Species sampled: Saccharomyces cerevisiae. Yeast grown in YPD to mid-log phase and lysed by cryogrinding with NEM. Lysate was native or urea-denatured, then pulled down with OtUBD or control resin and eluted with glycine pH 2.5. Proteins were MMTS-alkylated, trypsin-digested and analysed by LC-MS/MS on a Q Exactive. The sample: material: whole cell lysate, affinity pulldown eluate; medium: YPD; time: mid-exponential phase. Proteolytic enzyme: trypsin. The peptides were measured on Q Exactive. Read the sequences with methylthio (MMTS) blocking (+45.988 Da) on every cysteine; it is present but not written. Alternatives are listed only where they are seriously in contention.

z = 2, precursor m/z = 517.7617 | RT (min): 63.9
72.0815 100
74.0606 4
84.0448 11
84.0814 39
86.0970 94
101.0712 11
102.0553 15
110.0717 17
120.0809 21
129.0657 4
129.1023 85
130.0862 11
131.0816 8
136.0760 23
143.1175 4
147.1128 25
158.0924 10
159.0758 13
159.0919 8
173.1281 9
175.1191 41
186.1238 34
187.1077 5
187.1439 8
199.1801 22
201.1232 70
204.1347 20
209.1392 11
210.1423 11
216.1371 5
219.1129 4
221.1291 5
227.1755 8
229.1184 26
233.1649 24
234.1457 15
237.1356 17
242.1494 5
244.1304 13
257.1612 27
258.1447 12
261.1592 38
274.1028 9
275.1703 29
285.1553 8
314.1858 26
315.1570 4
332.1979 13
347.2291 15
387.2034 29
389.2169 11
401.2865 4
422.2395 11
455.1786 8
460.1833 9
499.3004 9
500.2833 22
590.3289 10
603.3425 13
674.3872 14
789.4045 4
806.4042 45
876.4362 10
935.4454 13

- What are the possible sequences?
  {"VESEGWISK": "very high"}

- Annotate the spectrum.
  147.11 -> y1, 234.15 -> y2, 347.23 -> y3, 590.33 -> y5, 806.40 -> y7, 935.45 -> y8, 229.12 -> b2, 129.10 -> y1-H2O, 130.09 -> y1-NH3, 216.14 -> y2-H2O, 201.12 -> a2, 274.10 -> SEG internal, 387.20 -> WIS internal, 460.18 -> SEGW internal, 72.08 -> immonium V, 84.04 -> immonium E-H2O, 84.08 -> immonium K-NH3, 86.10 -> immonium L/I, 102.06 -> immonium E, 159.09 -> immonium W

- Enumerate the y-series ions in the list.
  y1, y2, y3, y5, y7 and y8.

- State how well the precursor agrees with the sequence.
  Since the calculated m/z is 517.7613, the error works out to +0.8 ppm.

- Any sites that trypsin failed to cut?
  Count: 0.

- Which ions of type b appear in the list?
  b2.